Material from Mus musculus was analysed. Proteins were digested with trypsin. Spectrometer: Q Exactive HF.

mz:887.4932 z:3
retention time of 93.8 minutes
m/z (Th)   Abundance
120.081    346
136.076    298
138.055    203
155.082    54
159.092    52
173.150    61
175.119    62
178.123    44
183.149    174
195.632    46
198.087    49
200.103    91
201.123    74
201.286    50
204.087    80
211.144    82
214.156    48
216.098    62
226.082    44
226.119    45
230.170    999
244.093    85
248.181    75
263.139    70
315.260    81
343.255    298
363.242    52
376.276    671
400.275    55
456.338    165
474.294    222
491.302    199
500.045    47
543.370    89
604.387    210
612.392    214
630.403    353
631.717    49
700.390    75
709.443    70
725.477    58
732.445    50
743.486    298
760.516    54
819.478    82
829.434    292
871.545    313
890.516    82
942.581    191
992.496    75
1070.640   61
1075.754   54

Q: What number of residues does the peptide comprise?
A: Peptide length = 20 residues.

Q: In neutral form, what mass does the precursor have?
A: Result 2659.458 Da; calc: (m/z − 1.00728) × 3.

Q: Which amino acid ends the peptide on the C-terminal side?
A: Residue: lysine (K).

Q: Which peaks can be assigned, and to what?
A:
376.28 y1
491.30 y2
604.39 y3
732.45 y4
819.48 y5
890.52 y6
343.26 b1
456.34 b2
543.37 b3
630.40 b4
743.49 b5
871.55 b6
942.58 b7
1070.64 b8
612.39 b4-18
725.48 b5-18
315.26 a1
198.09 int. QS-18
200.10 int. QA
201.12 int. IS
216.10 int. QS
244.09 int. DQ
230.17 tag ion

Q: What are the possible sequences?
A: [TMT6plex]-LISSLQAQLDQSEQASQLDK[TMT6plex] (0.90)

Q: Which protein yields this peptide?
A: Golgb1 protein (Golgb1, B2RWW2), residues 161 to 180.

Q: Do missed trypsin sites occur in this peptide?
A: None.